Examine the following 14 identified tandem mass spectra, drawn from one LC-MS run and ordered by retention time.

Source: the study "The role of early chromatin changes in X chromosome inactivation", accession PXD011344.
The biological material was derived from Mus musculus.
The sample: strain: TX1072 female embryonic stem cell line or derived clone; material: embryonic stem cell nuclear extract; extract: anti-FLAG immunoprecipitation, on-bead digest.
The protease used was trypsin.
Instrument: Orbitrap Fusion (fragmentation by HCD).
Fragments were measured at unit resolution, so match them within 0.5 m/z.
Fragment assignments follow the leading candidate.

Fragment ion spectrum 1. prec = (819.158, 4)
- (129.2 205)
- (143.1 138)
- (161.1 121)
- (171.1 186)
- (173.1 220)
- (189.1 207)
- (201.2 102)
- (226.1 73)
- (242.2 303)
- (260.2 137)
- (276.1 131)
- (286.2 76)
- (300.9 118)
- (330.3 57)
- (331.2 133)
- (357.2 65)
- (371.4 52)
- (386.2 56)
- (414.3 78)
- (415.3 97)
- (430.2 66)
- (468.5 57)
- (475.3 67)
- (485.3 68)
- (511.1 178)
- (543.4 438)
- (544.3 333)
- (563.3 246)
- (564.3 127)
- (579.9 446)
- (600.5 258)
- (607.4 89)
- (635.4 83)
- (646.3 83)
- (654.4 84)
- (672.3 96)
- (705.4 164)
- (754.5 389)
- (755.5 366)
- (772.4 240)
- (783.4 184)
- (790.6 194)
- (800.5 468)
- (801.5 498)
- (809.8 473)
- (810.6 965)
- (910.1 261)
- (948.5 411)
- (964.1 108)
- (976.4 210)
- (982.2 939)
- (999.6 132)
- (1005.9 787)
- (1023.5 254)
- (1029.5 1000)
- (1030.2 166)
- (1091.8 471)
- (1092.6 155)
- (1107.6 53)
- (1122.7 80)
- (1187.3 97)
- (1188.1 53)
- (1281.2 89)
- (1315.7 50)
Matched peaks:
ion	m/z
y1-H2O	129.2
a2	161.1
b2-H2O	171.1
b2	189.1
b3-H2O	242.2
b3	260.2
y2-NH3	286.2
y5(2+)	300.9
b4	331.2
y6(2+)	357.2
b5-H2O	414.3
y4-H2O	485.3
y5	600.5
b7	646.3
y26(3+)	910.1
y27(3+)	948.5
y28(3+)	982.2
y19(2+)	999.6
y29(3+)	1005.9
y30(3+)	1029.5
y21(2+)	1091.8
b26(2+)	1281.2
b14-H2O	1315.7
Ranking:
  STAATDVNGFKPSGSENPKNNGNSADLPLSRK, fairly high, 90%
Mods: none | Source protein: OTU domain-containing protein 4 (Otud4, B2RRE7) | Order not shown by the fragments: S1-T2, N8-K11, P12-S13, G14-D26, P28-K32

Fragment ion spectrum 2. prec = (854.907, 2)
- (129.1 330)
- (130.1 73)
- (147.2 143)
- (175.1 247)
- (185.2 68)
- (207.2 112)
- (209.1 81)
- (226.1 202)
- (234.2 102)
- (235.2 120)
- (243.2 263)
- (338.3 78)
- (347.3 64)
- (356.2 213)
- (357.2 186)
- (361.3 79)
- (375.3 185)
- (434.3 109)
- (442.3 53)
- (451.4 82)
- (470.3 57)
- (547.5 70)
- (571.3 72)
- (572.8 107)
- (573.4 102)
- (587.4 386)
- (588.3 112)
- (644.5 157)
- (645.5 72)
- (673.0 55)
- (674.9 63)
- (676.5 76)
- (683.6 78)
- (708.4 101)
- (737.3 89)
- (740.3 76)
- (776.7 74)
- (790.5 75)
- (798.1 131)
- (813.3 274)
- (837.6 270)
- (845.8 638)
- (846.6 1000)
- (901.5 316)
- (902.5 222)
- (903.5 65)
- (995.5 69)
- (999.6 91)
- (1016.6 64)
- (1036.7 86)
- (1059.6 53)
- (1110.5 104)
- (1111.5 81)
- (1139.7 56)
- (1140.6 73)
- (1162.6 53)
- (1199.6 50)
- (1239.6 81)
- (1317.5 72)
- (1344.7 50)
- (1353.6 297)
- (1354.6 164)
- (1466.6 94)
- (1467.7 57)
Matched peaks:
ion	m/z
y1-H2O	129.1
y1	147.2
b2-NH3	226.1
y2	234.2
b2	243.2
b3-H2O	338.3
y3	347.3
b3	356.2
y4	434.3
a4	442.3
b4	470.3
y5	547.5
a5	571.3
y6	676.5
y14(2+)	798.1
prec-H2O(2+)	845.8
y9	995.5
y10	1110.5
y10 M+1	1111.5
b10	1162.6
y11	1239.6
b12-H2O	1344.7
y12	1353.6
y12 M+1	1354.6
y13	1466.6
y13 M+1	1467.7
Ranking:
  NKINEDCTDELSLSK, high, 99%
Mods: none | Source protein: Dual specificity protein kinase TTK (Ttk, P35761) | Order not shown by the fragments: C7-D9

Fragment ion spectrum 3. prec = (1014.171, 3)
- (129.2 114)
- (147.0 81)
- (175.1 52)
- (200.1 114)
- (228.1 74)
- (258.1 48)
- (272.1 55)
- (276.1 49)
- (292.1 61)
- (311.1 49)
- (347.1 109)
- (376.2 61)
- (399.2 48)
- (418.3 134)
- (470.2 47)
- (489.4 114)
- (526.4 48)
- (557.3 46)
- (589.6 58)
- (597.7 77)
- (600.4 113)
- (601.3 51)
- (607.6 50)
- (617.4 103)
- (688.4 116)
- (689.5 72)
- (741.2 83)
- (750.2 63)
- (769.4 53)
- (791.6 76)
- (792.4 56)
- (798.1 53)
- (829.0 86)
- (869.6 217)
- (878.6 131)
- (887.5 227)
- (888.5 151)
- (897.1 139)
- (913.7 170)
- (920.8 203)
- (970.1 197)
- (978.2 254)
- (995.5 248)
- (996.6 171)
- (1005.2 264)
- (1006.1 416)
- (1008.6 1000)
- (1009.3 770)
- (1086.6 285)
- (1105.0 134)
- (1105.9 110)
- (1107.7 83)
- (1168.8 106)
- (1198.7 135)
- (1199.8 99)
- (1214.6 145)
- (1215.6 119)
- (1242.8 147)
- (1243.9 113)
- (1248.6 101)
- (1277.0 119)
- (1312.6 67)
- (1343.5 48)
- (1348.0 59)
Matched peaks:
ion	m/z
y1-H2O	129.2
y1	147.0
a2	200.1
b2	228.1
y2-H2O	258.1
y2	276.1
y3	347.1
y4	418.3
y5	489.4
b5	557.3
y6-NH3	600.4
y6-NH3 M+1	601.3
y6	617.4
y7	688.4
b13(2+)	750.2
y23(3+)	829.0
b15(2+)	878.6
y9	887.5
y9 M+1	888.5
b17(2+)	978.2
prec-H2O(3+)	1008.6
y11	1086.6
y12	1214.6
y12 M+1	1215.6
y23(2+)	1242.8
b23(2+)	1277.0
Ranking:
  QVEEAERLKQSAEEQAQAQAQAQAAAEK, high, 99%
Mods: none | Source protein: Plectin (Plec, Q9QXS1) | Order not shown by the fragments: Q1-V2, E3-A5, E6-E13, E14-Q15, A18-Q19, A20-Q21

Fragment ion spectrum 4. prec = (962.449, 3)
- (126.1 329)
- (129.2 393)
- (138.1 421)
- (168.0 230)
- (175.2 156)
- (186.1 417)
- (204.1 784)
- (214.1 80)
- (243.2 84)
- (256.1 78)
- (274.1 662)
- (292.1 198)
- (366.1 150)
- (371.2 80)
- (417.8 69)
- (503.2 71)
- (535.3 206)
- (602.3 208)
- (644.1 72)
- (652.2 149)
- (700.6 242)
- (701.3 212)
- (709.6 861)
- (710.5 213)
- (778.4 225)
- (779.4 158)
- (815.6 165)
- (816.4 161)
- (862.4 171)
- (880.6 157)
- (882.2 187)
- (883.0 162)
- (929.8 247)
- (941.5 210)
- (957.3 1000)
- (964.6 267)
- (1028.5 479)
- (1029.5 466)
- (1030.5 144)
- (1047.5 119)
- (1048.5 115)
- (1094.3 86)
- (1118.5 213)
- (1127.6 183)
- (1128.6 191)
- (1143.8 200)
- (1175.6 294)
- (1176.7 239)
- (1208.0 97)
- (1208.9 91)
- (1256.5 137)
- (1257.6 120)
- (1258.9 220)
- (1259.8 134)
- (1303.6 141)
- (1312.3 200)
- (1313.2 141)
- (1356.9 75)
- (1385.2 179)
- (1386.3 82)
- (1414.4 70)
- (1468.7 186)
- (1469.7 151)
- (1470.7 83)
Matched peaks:
ion	m/z
y2(2+)	138.1
y1	175.2
y2-H2O	256.1
y2	274.1
y4	535.3
b5	602.3
b13(2+)	709.6
y7	778.4
b15(2+)	815.6
b7	862.4
b17(2+)	929.8
y8	941.5
y9	1028.5
b9	1047.5
y20(2+)	1094.3
b10 or b21(2+)	1118.5
y10	1127.6
b11	1175.6
b11 M+1	1176.7
y11	1256.5
y11 M+1	1257.6
b12	1303.6
y13	1468.7
y13 M+1	1469.7
Ranking:
  AMRENPYANAGKNPDEVSYAGDNFVR, high, 99%
Mods: none | Source protein: Pre-mRNA-splicing factor SLU7 (Slu7, Q8BHJ9) | Order not shown by the fragments: A1-N5, A8-N9, A10-G11, P14-D15, A20-D22, N23-F24

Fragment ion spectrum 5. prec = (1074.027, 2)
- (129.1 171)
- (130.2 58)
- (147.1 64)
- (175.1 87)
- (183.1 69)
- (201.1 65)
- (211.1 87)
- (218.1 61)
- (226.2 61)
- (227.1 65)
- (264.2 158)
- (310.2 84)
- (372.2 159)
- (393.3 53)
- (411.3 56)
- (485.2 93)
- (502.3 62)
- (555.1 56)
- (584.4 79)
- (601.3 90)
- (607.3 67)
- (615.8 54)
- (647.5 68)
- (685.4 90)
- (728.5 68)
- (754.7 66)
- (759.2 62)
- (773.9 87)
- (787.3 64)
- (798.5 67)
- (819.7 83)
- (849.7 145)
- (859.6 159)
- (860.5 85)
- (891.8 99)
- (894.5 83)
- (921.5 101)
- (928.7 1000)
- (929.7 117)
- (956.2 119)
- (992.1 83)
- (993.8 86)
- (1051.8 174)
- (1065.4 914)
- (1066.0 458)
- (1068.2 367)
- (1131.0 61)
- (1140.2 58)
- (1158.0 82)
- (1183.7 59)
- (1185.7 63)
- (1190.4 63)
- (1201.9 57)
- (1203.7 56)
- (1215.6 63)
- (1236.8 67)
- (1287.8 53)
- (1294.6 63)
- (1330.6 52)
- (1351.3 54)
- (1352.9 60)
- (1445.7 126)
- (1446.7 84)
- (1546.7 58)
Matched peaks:
ion	m/z
y1-H2O	129.1
y1	147.1
y2-NH3	201.1
y2	218.1
a2	264.2
b3-NH3	372.2
b4-NH3	485.2
b4	502.3
b5-NH3	584.4
b5	601.3
y5	607.3
b6-NH3	685.4
y13(2+)	773.9
y16(2+)	928.7
prec-H2O(2+)	1065.4
prec-NH3(2+)	1066.0
y11-H2O	1330.6
y12	1445.7
y12 M+1	1446.7
y13	1546.7
Ranking:
  QYPLVTPNEERNVMEEAK, fairly high, 90%
Mods: none | Source protein: Coatomer subunit beta' (Copb2, O55029) | Order not shown by the fragments: Q1-Y2, P3-L4, P7-V13, M14-E16

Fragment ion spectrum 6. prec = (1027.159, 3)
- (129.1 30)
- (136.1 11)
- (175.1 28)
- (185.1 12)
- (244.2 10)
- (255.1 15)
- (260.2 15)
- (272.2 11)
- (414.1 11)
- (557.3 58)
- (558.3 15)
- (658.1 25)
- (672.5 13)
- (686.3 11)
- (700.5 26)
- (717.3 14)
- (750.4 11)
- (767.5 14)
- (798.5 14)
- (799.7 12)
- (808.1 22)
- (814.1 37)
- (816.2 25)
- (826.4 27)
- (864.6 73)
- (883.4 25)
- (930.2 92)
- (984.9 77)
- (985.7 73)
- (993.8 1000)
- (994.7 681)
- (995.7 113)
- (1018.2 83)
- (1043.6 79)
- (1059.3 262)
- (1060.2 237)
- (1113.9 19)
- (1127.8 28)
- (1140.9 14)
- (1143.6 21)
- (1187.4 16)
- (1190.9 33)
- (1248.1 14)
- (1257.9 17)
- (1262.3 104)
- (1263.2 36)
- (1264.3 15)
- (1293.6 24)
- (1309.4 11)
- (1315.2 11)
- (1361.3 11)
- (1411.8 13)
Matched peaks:
ion	m/z
y1	175.1
y5	557.3
y5 M+1	558.3
b6	700.5
b15(2+)	814.1
y8	826.4
b22(2+)	1127.8
y24(2+)	1190.9
b25(2+)	1262.3
Ranking:
  [+42.0106]-AEVSRDSEAAERGPEGSSPEAVPGDATIPR, fairly high, 90%
Mods: acetylation on the N-terminus | Source protein: Polyamine-modulated factor 1 (Pmf1, Q9CPV5) | Order not shown by the fragments: A1-D6, S7-E15, G16-V22, P23-D25, A26-P29

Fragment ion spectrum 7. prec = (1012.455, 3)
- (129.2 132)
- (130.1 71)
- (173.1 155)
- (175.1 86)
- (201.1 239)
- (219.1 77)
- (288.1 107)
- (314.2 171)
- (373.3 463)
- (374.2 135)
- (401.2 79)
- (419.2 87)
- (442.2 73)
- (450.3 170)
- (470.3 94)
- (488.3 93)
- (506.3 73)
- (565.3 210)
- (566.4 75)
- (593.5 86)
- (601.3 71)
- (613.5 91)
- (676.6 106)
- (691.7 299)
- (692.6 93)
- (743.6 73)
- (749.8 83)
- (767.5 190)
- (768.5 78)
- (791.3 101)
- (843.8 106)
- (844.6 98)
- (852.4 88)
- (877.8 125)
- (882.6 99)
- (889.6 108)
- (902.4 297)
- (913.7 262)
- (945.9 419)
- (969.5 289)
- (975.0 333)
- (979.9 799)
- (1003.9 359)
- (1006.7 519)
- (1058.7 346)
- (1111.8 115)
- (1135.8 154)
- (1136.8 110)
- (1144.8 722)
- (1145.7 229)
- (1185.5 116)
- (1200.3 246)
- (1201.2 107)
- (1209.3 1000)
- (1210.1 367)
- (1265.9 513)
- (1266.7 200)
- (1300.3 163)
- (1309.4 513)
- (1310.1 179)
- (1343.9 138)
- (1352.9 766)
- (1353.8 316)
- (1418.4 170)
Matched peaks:
ion	m/z
y1-H2O	129.2
a2	173.1
b2	201.1
b3-H2O	314.2
b4-H2O	401.2
b4	419.2
y7(2+)	442.2
y3	450.3
b5-H2O	488.3
b5	506.3
y4	565.3
y4 M+1	566.4
y10(2+)	593.5
b6-H2O	601.3
y6	767.5
y6 M+1	768.5
b16-H2O(2+)	852.4
y7	882.6
b9-H2O or y24(3+)	902.4
y25(3+)	945.9
y8 or b18(2+)	969.5
y26(3+)	975.0
prec-H2O(3+)	1006.7
y18(2+)	1058.7
y20(2+)	1144.8
y10	1185.5
y21-H2O(2+)	1200.3
y21(2+)	1209.3
y22(2+)	1265.9
y23-H2O(2+)	1300.3
y23(2+)	1309.4
y24-H2O(2+)	1343.9
y24(2+)	1352.9
y25(2+)	1418.4
Ranking:
  LSMSSLETASLRDENSESESDSDDRFK, high, 99%
Mods: none | Source protein: DENN domain-containing protein 2B (Dennd2b, Q924W7) | Order not shown by the fragments: T8-A9, S10-E17, S18-S20, S22-D23, R25-K27

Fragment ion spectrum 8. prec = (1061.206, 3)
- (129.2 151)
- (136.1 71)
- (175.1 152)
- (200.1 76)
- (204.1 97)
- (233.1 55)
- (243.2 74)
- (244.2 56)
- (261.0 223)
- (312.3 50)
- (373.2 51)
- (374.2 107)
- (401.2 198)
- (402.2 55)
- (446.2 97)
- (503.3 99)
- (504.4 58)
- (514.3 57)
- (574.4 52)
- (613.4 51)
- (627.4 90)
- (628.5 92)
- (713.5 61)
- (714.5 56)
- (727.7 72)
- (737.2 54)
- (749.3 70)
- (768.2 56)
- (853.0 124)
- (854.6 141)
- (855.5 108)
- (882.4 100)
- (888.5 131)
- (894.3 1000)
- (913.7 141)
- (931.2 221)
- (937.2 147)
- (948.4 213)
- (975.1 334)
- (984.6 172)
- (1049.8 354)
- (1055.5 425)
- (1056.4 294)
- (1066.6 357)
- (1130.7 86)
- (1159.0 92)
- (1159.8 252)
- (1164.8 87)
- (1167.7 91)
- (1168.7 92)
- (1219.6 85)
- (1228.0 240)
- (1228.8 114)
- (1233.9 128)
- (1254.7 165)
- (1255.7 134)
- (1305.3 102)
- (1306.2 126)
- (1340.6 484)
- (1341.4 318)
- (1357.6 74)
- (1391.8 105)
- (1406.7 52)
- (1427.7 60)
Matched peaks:
ion	m/z
immonium Y	136.1
y1	175.1
a2	233.1
b2	261.0
b3	374.2
y3	401.2
y3 M+1	402.2
b4	503.3
y4	514.3
y5	627.4
y13(2+)	749.3
y7	854.6
y24(3+)	937.2
prec-H2O(3+)	1055.5
y9	1066.6
y20(2+)	1159.0
b20(2+)	1164.8
y10	1167.7
y21(2+)	1228.0
y11	1254.7
y11 M+1	1255.7
y23(2+) or b11-NH3	1340.6
b11	1357.6
Ranking:
  MELEPQHYDVDISKELSTPDKVLIPER, high, 99%
Mods: none | Source protein: Pleckstrin homology domain-containing family A member 6 (Plekha6, Q7TQG1) | Order not shown by the fragments: M1-E2, P5-Q6, Y8-D11, I12-K14, E15-L16, P19-D20, K21-V22, P25-E26

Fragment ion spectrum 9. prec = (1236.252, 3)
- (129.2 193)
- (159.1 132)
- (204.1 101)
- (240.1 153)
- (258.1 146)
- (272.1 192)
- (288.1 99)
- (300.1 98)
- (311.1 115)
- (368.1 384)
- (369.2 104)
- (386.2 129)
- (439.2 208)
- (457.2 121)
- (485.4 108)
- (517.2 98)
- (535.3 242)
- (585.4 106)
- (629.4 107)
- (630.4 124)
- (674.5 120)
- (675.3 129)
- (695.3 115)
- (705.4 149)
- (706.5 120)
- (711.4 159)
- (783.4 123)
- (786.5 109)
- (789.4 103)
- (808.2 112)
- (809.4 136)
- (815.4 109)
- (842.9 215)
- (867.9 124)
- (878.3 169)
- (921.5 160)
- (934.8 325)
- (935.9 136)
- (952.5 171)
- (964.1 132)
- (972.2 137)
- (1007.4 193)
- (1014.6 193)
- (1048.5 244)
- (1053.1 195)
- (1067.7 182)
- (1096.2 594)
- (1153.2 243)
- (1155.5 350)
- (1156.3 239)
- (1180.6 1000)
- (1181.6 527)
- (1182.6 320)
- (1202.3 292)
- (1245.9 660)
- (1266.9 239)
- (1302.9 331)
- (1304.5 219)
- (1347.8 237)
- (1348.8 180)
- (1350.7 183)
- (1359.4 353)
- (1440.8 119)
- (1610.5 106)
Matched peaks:
ion	m/z
b2-H2O	240.1
b2	258.1
b3-H2O	368.1
b3	386.2
b4-H2O	439.2
b4	457.2
b5	585.4
b6-H2O	695.3
y6	711.4
b7-H2O	809.4
y14(2+)	842.9
y8	952.5
y16(2+)	964.1
y17(2+)	1014.6
y18(2+)	1096.2
y20(2+)	1202.3
y21(2+)	1245.9
y22(2+)	1302.9
b11	1304.5
y23(2+)	1359.4
y24(2+)	1440.8
Ranking:
  EQQAQQNYLNSVIYTNQPTAHYYLQFNTSSR, high, 99%
Mods: none | Source protein: RIB43A-like with coiled-coils protein 1 (Ribc1, Q9D0B8) | Order not shown by the fragments: E1-Q2, Q6-N7, V12-I13, N16-Q17, P18-Y23, L24-Q25, F26-R31

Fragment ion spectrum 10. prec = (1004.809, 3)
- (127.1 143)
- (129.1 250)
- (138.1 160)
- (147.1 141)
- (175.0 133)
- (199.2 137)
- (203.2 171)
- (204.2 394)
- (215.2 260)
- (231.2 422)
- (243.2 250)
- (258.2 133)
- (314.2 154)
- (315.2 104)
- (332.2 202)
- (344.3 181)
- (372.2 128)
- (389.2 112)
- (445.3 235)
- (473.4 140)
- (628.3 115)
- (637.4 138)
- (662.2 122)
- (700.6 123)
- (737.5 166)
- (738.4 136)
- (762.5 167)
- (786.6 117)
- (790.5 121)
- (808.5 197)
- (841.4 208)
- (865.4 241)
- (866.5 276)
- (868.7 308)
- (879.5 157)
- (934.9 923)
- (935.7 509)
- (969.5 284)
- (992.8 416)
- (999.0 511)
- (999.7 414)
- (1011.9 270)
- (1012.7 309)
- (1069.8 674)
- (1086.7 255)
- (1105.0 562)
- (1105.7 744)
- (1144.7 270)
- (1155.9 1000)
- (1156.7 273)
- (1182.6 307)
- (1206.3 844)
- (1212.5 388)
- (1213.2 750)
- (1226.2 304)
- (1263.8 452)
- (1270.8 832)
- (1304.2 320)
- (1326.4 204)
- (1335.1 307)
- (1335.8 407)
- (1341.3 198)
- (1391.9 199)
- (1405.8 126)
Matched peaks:
ion	m/z
y1-H2O	129.1
y1	147.1
b2	175.0
y2	204.2
y3-H2O	314.2
y3	332.2
a4	389.2
y4	445.3
b8	841.4
y24(3+)	866.5
b15(2+)	868.7
prec-H2O(3+)	999.0
y20(2+)	1086.7
y11	1105.7
b21(2+)	1155.9
b22-H2O(2+)	1182.6
y22(2+)	1212.5
b23-H2O(2+)	1226.2
b25(2+)	1341.3
Ranking:
  SSLEATHDMVTRFMETADSNSASVLQGK, fairly high, 90%
Mods: none | Source protein: Microtubule-actin cross-linking factor 1, isoforms 1/2/3/4 (Macf1, Q9QXZ0) | Order not shown by the fragments: L3-E4, A5-T6, H7-D8, M9-E15, T16-A17, D18-S21, A22-V24

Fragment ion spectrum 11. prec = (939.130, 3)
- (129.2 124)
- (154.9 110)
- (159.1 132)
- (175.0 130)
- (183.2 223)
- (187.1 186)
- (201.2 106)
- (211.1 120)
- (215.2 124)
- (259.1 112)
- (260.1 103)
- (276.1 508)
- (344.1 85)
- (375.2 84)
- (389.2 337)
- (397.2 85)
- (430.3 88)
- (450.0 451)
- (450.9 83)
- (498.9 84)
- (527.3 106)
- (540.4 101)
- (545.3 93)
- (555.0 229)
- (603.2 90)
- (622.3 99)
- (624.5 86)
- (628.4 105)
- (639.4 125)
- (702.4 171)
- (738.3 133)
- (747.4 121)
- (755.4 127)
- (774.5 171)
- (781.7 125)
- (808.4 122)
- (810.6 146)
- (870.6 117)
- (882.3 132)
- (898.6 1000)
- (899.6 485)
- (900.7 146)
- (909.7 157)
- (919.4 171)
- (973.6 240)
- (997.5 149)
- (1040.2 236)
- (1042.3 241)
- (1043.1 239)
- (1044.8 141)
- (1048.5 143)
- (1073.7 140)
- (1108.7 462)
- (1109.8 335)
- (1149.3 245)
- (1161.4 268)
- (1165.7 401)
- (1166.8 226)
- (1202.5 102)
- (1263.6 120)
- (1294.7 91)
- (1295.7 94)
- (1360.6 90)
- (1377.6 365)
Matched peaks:
ion	m/z
y1-H2O	129.2
a2	187.1
b2	215.2
b3	344.1
y4	430.3
y9(2+)	450.0
b5-H2O	527.3
b5	545.3
y11(2+)	555.0
y7	702.4
b7-NH3	738.3
b7	755.4
y9	898.6
y9 M+1	899.6
b21-H2O(2+)	1048.5
y11	1108.7
y11 M+1	1109.8
y12	1165.7
y12 M+1	1166.8
y13	1294.7
Ranking:
  TLENSPISSCDTSDAEGPLPVNSAAVLK, fairly high, 90%
Mods: none | Source protein: Actin filament-associated protein 1 (Afap1, Q80YS6) | Order not shown by the fragments: T1-L2, N4-S5, P6-I7, S8-A15, P18-L19, P20-V21, N22-A24, A25-K28

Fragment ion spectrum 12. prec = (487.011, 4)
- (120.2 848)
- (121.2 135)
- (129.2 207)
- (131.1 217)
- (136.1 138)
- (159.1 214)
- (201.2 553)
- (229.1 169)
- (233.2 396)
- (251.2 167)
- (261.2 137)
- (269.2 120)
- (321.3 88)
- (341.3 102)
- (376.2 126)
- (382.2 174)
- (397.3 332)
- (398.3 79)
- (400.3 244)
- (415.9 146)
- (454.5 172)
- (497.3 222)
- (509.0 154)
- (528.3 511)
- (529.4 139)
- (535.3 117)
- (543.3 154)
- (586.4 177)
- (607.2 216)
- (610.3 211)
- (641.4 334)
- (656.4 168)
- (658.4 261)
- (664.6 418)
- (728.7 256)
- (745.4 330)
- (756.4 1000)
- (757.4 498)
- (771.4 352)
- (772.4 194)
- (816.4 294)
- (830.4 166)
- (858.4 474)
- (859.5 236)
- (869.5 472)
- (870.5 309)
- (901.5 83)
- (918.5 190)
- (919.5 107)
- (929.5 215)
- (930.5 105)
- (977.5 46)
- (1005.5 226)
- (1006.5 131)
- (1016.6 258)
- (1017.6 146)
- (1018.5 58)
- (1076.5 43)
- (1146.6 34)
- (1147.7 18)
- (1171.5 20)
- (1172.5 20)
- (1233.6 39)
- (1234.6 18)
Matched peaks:
ion	m/z
immonium F	120.2
y1-H2O	129.2
a2	131.1
b2	159.1
y5(2+)	321.3
y3	397.3
y3 M+1	398.3
y8(2+)	509.0
y4	528.3
y4 M+1	529.4
b5	543.3
b11-H2O(2+)	586.4
y5	641.4
b6	658.4
y6	756.4
y6 M+1	757.4
b8	816.4
y7	869.5
y7 M+1	870.5
b9	929.5
b9 M+1	930.5
y8	1016.6
y8 M+1	1017.6
b10	1076.5
Ranking:
  ASDLRDTGIFLDLMHLK, high, 99%
Mods: none | Source protein: X-ray repair cross-complementing protein 6 (Xrcc6, P23475) | Order not shown by the fragments: A1-S2, D3-R5, T7-G8, H15-K17

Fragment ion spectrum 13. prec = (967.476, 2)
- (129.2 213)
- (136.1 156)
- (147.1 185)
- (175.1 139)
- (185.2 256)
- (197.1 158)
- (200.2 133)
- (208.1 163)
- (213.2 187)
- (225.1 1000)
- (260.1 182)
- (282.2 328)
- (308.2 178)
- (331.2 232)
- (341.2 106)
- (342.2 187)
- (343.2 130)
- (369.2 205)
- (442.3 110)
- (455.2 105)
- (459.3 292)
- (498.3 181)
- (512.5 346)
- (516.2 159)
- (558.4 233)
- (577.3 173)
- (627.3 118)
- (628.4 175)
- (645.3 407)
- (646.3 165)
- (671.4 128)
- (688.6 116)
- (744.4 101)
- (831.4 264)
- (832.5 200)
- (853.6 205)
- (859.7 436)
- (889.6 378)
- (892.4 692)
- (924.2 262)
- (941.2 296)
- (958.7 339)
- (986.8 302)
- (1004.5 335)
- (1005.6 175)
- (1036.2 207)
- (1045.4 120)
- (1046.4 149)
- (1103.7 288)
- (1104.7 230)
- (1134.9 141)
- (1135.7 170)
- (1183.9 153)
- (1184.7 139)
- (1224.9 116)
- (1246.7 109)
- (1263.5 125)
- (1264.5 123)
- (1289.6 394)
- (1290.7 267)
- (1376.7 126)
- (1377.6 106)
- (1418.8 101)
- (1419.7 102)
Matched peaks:
ion	m/z
y1-H2O	129.2
y1	147.1
a2	197.1
b2	225.1
y2	260.1
b3	282.2
y3	331.2
a4	341.2
b4	369.2
y4-NH3	442.3
y4	459.3
b5-H2O	498.3
b5	516.2
y5	558.4
b6-H2O	627.3
b6	645.3
b6 M+1	646.3
y6	671.4
b7	831.4
y8	889.6
y16(2+)	924.2
prec-H2O(2+)	958.7
y9	1004.5
y9 M+1	1005.6
b9	1045.4
y10	1103.7
y10 M+1	1104.7
b11	1263.5
b11 M+1	1264.5
y11	1289.6
y11 M+1	1290.7
b12	1376.7
b12 M+1	1377.6
y12	1418.8
y12 M+1	1419.7
Ranking:
  SHGSFEWVDSMLVQALK, high, 99%
Mods: none | Source protein: Midasin (Mdn1, A2ANY6) | Order not shown by the fragments: S10-M11

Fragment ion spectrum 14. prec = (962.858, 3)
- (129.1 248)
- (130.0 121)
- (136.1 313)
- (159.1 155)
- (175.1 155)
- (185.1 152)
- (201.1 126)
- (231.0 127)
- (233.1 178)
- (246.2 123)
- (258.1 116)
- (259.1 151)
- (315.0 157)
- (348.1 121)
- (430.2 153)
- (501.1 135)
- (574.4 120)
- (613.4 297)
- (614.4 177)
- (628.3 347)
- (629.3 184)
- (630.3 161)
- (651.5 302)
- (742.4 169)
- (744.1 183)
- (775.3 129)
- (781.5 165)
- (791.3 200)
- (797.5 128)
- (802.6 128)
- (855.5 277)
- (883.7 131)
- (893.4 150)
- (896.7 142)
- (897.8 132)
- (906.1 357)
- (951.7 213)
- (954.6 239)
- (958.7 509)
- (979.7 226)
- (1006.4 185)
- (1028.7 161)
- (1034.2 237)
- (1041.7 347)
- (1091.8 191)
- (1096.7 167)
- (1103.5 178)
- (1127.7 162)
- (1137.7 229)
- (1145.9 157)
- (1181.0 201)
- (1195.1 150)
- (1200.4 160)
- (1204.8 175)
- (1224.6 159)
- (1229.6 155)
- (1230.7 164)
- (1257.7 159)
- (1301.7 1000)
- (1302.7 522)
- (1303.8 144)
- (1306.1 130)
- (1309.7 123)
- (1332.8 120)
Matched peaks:
ion	m/z
immonium Y	136.1
y1	175.1
a2	185.1
y5	613.4
y11(2+)	651.5
y6	742.4
b14(2+)	744.1
b7	797.5
y7	855.5
y8	954.6
y9	1041.7
b21(2+)	1137.7
y10	1204.8
y11	1301.7
y11 M+1	1302.7
Ranking:
  VLKNNIDSIFEVGGVPYSVLEPVLER, fairly high, 90%
Mods: none | Source protein: Elongin-A (Eloa, Q8CB77) | Order not shown by the fragments: V1-D7, S8-G14, P22-E25